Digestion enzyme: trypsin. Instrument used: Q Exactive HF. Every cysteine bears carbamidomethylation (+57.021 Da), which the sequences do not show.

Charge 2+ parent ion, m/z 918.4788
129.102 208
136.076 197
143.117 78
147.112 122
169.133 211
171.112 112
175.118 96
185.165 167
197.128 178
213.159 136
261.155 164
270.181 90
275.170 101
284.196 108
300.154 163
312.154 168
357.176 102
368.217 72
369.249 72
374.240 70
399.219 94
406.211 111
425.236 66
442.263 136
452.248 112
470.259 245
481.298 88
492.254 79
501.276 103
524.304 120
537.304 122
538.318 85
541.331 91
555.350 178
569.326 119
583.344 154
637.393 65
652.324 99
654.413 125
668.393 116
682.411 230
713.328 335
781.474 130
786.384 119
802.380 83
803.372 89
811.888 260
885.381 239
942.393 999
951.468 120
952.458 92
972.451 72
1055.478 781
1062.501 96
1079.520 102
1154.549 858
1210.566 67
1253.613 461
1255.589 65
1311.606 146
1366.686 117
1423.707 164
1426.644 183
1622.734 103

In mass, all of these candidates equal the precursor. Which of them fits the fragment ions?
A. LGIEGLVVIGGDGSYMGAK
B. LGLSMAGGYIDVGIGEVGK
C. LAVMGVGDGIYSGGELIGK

A. The counts of b and y ions that match are 17 for A, 3 for B and 2 for C.

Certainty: confident, 99%
Interpreted peaks: y1 at 147.112; y3 at 275.170; y4 at 406.211; y7 at 713.328; y9 at 885.381; y10 at 942.393; y11 at 1055.478; y12 at 1154.549; y13 at 1253.613; y14 at 1366.686; y15 at 1423.707; b2 at 171.112; b3 at 284.196; b5 at 470.259; b6 at 583.344; b7 at 682.411; b8 at 781.474; y1-18 at 129.102; b5-18 at 452.248; a2 at 143.117; a5 at 442.263; a6 at 555.350; a7 at 654.413; int(LV-28) at 185.165; int(LV) at 213.159; int(GLV) at 270.181; int(GIE) at 300.154; int(GIEG) at 357.176; int(GLVV) at 369.249; imm. Y at 136.076